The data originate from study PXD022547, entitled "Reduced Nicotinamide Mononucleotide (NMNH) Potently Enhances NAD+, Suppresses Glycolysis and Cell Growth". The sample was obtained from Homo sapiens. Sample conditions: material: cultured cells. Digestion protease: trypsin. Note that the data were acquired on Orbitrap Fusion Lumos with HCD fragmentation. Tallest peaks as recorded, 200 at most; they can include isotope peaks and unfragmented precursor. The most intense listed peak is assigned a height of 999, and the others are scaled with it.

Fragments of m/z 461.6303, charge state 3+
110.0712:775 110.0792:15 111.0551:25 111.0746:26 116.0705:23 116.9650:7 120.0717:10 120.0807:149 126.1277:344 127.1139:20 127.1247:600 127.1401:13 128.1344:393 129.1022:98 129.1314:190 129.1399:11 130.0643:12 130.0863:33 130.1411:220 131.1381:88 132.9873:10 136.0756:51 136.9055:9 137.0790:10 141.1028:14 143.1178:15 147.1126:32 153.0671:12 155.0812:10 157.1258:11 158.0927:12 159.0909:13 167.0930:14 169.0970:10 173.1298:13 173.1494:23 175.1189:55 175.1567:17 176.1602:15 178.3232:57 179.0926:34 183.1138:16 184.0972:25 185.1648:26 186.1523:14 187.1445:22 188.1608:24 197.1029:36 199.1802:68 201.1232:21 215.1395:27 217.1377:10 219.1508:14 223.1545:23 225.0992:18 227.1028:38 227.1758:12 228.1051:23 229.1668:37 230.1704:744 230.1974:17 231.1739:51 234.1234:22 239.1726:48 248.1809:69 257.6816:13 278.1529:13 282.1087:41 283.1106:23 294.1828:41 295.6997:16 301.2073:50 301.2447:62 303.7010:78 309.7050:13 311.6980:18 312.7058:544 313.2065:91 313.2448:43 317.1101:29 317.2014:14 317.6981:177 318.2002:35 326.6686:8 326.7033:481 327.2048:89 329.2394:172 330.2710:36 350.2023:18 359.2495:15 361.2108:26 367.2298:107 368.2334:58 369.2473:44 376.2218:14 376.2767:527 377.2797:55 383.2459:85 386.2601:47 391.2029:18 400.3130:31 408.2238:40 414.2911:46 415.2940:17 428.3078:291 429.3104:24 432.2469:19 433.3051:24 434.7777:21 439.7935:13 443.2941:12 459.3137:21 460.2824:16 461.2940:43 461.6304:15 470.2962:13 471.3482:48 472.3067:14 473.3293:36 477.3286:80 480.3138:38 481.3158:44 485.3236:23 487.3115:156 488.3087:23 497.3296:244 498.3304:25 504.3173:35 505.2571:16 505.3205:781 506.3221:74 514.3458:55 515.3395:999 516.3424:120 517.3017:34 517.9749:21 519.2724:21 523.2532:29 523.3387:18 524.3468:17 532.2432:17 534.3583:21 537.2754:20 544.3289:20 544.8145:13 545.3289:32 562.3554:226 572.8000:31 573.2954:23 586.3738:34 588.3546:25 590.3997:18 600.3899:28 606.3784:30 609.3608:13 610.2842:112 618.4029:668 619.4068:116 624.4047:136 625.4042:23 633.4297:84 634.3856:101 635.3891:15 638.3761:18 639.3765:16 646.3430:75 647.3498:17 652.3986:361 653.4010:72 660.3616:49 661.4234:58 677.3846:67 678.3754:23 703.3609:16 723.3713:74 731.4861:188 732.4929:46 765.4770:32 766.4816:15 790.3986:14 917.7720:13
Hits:
1. (+229.16)-VVSHLIEK(+229.16) | 99%
Molecular formula: C58[13C]8H113N13[15N]2O16 | Theoretical neutral mass: 1381.8699 Da | Mass error: -0.6 ppm | Cleavages seen: 7 of 7 | Source protein: Plakophilin-3 (PKP3, Q9Y446) | Observed mass: 1381.869 Da
Annotation: 515.3395 (b3), 505.3205 (y2), 110.0712 (imm. H), 230.1704 (intact tag), 618.4029 (y3), 127.1247 (reporter), 376.2767 (y1), 326.7033 (b4++), 128.1344 (reporter), 652.3986 (b4), 126.1277 (reporter), 428.3078 (b2), 497.3296 (b3-H2O), 130.1411 (reporter), 129.1314 (reporter), 731.4861 (y4), 317.6981 (b4-H2O++), 329.2394 (b1), 487.3115 (y2-H2O), 624.4047 (a4), 516.3424 (b3 13C), 619.4068 (y3 13C), 634.3856 (b4-H2O), 327.2048 (b4++ 13C), 131.1381 (reporter), 383.2459 (b5++), 506.3221 (y2 13C), 653.4010 (b4 13C), 199.1802 (int. LI-CO), 301.2447 (a1), 377.2797 (y1 13C), 231.1739 (intact tag 13C), 732.4929 (y4 13C), 197.1029 (int. SH-CO), 318.2002 (b4-H2O++ 13C), 765.4770 (b5), 400.3130 (a2), 600.3899 (y3-H2O), 111.0746 (imm. H 13C), 498.3304 (b3-H2O 13C), 429.3104 (b2 13C), 625.4042 (a4 13C), 434.7777 (y5++), 225.0992 (int. SH), 635.3891 (b4-H2O 13C), 359.2495 (y1-NH3), 766.4816 (b5 13C), 461.6304 (prec+++), 309.7050 (y3++), 227.1758 (int. LI), 129.1399 (reporter)